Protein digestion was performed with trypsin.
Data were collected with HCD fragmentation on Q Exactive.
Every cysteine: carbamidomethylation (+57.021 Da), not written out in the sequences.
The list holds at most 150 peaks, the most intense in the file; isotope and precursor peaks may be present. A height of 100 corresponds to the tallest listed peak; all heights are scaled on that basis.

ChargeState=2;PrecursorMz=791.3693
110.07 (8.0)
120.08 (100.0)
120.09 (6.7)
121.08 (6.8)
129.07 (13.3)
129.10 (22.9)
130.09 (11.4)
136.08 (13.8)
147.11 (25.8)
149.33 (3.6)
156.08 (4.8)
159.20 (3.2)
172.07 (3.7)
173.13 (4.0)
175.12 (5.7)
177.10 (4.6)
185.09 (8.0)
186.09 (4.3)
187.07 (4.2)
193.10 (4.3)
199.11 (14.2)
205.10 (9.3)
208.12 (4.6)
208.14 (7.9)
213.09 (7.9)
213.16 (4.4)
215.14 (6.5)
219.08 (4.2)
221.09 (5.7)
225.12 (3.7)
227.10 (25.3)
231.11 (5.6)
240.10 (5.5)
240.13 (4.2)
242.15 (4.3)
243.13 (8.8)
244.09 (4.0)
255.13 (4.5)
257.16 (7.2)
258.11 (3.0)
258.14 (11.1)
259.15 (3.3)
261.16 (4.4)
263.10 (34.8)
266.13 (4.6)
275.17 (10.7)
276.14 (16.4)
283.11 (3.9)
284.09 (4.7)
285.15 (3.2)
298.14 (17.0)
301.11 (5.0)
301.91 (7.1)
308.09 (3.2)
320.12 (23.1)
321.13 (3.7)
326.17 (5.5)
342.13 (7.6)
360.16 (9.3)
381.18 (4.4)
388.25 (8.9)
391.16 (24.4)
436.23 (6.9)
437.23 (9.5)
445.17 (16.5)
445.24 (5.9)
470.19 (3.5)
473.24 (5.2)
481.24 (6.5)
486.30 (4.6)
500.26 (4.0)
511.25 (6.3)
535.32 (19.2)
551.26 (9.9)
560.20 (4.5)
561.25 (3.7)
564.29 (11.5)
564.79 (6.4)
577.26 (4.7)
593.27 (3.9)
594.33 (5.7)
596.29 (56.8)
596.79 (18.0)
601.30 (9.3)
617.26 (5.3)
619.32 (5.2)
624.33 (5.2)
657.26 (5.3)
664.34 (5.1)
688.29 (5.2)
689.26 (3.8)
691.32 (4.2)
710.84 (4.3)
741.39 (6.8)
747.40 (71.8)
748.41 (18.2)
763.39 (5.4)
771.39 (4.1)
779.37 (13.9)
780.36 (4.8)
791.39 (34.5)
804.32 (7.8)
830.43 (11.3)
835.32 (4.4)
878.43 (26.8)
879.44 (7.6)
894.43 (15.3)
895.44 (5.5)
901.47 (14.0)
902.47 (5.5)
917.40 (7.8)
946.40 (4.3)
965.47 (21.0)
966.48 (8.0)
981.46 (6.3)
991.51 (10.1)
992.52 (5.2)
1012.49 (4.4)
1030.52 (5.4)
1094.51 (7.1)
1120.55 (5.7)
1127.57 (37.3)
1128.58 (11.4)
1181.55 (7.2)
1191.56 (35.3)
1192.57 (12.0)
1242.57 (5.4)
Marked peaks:
y1 +K: 147.11
y2 +Q: 275.17
y3 +L: 388.25
y4 +F: 535.32
y6 +PD: 747.40
y7 +M[Oxidation]: 894.43
y8 +A: 965.47
y9 +E: 1094.51
y10 +P: 1191.56
y10²⁺: 596.29
b2 +AG: 129.07
b3 +F: 276.14
b4 +D: 391.16
b6 +PE: 617.26
b7 +A: 688.29
b8 +M[Oxidation]: 835.32
y1-H2O: 129.10
y1-NH3: 130.09
y2-H2O: 257.16
y2-NH3: 258.14
y7-CH4SO: 830.43
y8-CH4SO: 901.47
y9-CH4SO: 1030.52
y10-CH4SO: 1127.57
y10-CH4SO²⁺: 564.29
b5-H2O: 470.19
int(GF-CO): 177.10
int(DP-CO): 185.09
int(PE-CO): 199.11
int(GF): 205.10
int(DP): 213.09
int(AM[Oxidation]): 219.08
int(PE): 227.10
int(LQ): 242.15
int(FL): 261.16
int(FD): 263.10
int(PEA): 298.14
int(GFD): 320.12
int(DPE): 342.13
int(PEAM[Oxidation]): 445.17
int(PDFLQ): 601.30
immonium F: 120.08
immonium F 13C: 121.08
y2-NH3 13C: 259.15
int(GFD) 13C: 321.13
y10-CH4SO²⁺ 13C: 564.79
y10²⁺ 13C: 596.79
y7 13C: 895.44
y8-CH4SO 13C: 902.47
y10-CH4SO 13C: 1128.58
y10 13C: 1192.57
Likeliest peptide: AGFDPEAM[Oxidation]PDFLQK, 0.99
Modifications: oxidation on M8 | Chemical formula: C71H104N16O23S | Calculated monoisotopic mass: 1580.7181 Da | Mass error: +3.8 ppm | Share of listed intensity explained: 63% | Precursor neutral mass: 1580.724 Da | Order not shown by the fragments: A1-G2, P9-D10